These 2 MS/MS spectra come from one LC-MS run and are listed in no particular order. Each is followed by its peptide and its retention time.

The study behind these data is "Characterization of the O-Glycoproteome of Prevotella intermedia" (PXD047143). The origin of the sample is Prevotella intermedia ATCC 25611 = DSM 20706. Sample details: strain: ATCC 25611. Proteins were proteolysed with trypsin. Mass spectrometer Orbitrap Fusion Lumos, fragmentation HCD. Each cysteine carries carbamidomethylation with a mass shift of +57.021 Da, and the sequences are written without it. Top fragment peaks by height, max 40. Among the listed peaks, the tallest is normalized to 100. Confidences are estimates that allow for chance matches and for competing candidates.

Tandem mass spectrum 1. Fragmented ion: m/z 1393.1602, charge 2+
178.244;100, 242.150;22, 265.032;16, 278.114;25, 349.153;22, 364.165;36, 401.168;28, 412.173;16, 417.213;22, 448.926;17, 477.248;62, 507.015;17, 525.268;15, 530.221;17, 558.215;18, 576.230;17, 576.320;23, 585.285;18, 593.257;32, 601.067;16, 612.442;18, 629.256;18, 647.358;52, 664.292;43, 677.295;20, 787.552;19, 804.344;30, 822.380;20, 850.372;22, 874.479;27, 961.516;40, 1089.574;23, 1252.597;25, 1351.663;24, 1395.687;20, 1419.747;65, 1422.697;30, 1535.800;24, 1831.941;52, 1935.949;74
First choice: SDLNYAWPSSEIAVM[Dioxidation]GASGAVAVLCGK [90%]
Labelled peaks: y20 (1935.949) | y4 (477.248) | y6 (647.358) | b6 (664.292) | y10 (961.516) | y3 (364.165) | b5 (593.257) | y15 (1422.697) | internal PSSE (401.168) | y9 (874.479) | internal NY (278.114) | y13 (1252.597) | y14 (1351.663) | y16 (1535.800) | y12 (1089.574) | y5 (576.320) | b7 (850.372) | internal AVA (242.150) | internal NYA (349.153) | a7 (822.380) | internal PSSEIA (585.285) | b5-NH3 (576.230)
Elution time: 55.4 minutes

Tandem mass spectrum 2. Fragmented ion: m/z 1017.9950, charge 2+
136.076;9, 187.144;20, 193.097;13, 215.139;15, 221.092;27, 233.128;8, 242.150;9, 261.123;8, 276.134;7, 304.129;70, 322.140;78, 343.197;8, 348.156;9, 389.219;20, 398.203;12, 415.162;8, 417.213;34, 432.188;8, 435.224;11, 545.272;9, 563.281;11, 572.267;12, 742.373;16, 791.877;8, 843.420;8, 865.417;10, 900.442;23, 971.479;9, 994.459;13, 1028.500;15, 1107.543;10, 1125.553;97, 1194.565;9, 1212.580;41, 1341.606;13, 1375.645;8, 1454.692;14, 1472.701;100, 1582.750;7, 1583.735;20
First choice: GYTIQPYSPGAGTGLSSHEL [99%]
Labelled peaks: y15 (1472.701) | y12 (1125.553) | b3 (322.140) | b3-H2O (304.129) | y13 (1212.580) | b4-H2O (417.213) | b2 (221.092) | y9 (900.442) | y16-NH3 (1583.735) | internal TI-CO (187.144) | y7 (742.373) | y11 (1028.500) | internal TI (215.139) | y15-H2O (1454.692) | a2 (193.097) | y5 (572.267) | y3 (398.203) | b4 (435.224) | b5 (563.281) | y12-H2O (1107.543) | y10 (971.479) | y13-H2O (1194.565) | internal IQ (242.150) | b5-H2O (545.272) | internal PYS (348.156) | Y immonium (136.076) | y16-H2O^2+ (791.877) | internal TIQ (343.197) | y8 (843.420) | internal PY-CO (233.128) | internal PY (261.123) | y14 (1375.645) | y16-H2O (1582.750)
Elution time: 40.5 minutes